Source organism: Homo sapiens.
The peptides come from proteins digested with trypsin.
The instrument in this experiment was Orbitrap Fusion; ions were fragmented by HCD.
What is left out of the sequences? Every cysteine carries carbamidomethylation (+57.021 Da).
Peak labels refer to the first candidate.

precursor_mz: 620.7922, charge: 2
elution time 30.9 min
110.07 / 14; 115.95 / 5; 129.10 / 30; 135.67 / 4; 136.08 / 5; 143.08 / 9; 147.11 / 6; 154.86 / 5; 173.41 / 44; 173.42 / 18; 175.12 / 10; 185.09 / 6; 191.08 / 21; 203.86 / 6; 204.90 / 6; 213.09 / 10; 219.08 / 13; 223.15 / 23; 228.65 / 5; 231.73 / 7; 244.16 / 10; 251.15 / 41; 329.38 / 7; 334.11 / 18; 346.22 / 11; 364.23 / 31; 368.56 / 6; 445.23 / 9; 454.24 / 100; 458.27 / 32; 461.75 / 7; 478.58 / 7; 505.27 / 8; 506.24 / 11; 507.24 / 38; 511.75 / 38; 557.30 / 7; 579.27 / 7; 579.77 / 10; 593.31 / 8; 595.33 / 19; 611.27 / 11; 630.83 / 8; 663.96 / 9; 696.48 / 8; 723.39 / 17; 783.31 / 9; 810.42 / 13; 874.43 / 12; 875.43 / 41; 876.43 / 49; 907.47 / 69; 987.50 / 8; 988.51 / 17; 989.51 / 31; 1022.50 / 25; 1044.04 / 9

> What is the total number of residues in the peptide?
Residues: 12.

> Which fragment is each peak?
y1 +R at 175.12, y4 +PSV at 458.27, y5 +H at 595.33, y7 +GA at 723.39, y8 +S at 810.42, y9 +P at 907.47, y9(2+) at 454.24, y10 +D at 1022.50, y10(2+) at 511.75, b2 +SM at 219.08, b3 +D at 334.11, b8 at 783.31, y9-H2O(2+) at 445.23, a2 at 191.08, int(PS) at 185.09, int(DP) at 213.09, immonium H at 110.07

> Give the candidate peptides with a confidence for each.
SMDPSGAHPSVR 0.99

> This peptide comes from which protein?
KH domain-containing, RNA-binding, signal transduction-associated protein 1 (KHDRBS1, Q07666), residues 20 to 31.

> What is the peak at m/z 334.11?
The peak at m/z 334.11 is b3: the first 3 residues (SMD), charge 1+.